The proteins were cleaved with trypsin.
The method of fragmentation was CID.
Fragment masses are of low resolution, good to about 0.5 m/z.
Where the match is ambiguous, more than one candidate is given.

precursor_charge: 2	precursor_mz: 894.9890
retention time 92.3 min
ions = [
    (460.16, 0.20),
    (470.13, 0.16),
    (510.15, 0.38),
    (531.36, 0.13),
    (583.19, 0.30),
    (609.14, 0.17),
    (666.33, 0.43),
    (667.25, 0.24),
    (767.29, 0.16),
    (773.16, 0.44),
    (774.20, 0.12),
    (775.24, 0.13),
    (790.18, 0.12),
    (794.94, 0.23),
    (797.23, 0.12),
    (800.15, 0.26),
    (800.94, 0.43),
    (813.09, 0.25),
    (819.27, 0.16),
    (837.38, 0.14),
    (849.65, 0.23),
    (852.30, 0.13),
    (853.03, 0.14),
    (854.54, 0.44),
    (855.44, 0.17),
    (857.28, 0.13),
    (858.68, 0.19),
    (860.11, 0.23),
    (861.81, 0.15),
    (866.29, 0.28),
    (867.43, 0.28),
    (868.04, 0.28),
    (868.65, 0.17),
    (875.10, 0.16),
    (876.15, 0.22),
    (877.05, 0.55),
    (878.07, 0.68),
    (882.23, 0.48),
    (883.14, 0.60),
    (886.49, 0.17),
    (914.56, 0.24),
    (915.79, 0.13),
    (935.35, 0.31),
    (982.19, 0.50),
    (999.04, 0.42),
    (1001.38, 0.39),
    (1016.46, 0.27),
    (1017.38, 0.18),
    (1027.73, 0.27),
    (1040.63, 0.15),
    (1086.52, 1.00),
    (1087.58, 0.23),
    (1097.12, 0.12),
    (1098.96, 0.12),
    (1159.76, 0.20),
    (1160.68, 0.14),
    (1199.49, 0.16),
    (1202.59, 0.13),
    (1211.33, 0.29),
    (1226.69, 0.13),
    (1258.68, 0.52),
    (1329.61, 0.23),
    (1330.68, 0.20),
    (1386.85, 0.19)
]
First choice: LEYLAAELLELAGNAAK (low); else LEYLAAEILELAGNAAK (low)
The I/L forms fit the peaks equally well.
Observed mass: 1787.963 Da
Assigned peaks (best match): 460.16 y(5), 531.36 y(6), 773.16 y(8), 1199.49 y(12), 790.18 b(7), 1016.46 b(9), 1258.68 b(11), 1329.61 b(12), 1386.85 b(13), 774.20 y(8)+i, 1017.38 b(9)+i, 1330.68 b(12)+i